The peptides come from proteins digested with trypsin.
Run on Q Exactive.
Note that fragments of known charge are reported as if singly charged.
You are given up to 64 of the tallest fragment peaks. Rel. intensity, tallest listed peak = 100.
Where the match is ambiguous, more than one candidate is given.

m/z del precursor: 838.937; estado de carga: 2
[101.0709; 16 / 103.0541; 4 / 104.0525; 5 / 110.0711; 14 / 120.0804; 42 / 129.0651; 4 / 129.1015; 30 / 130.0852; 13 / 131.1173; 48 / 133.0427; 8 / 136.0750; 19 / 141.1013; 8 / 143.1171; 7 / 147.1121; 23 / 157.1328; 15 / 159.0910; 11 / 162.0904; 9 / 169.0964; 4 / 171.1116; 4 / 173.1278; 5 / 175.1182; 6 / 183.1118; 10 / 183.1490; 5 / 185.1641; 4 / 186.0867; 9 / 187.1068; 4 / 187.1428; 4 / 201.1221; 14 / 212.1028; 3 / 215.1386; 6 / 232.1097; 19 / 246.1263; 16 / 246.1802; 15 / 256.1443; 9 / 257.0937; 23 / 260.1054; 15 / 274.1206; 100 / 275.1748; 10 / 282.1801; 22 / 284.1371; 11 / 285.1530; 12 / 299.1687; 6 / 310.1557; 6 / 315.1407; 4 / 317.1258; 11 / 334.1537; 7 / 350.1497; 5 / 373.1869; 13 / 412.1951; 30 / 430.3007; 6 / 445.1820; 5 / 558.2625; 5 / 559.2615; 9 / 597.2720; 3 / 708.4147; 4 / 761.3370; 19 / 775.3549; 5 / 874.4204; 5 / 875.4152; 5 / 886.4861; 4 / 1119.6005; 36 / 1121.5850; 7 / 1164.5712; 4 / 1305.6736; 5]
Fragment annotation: y1 (147.1121); y2 (246.1802); y4 (430.3007); y6 (708.4147); y9 (1119.6005); b2 (274.1206); b3 (373.1869); b5 (558.2625); y1-H2O (129.1015); y1-NH3 (130.0852); b4-H2O (412.1951); a2 (246.1263); VGQ internal (285.1530); C[+57.0215]VG internal (317.1258); FMA internal (350.1497); C[+57.0215]VGQ internal (445.1820); PWQF internal (559.2615); PWQFMA internal (761.3370); imm Q (101.0709); imm M (104.0525); imm F (120.0804); imm C(cam) (133.0427); imm W (159.0910)
Peptide call: LC[+57.0215]VGQPWQFMAIVK
Confidence: near certain, 99%
Mods: carbamidomethylation on C2
Elemental formula: C78H121N19O18S2
Explained intensity: 54%
Bonds covered: 7 of 13
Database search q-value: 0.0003
Order taken from the database: L1-C2, G4-Q5, P6-Q8, F9-M10, A11-I12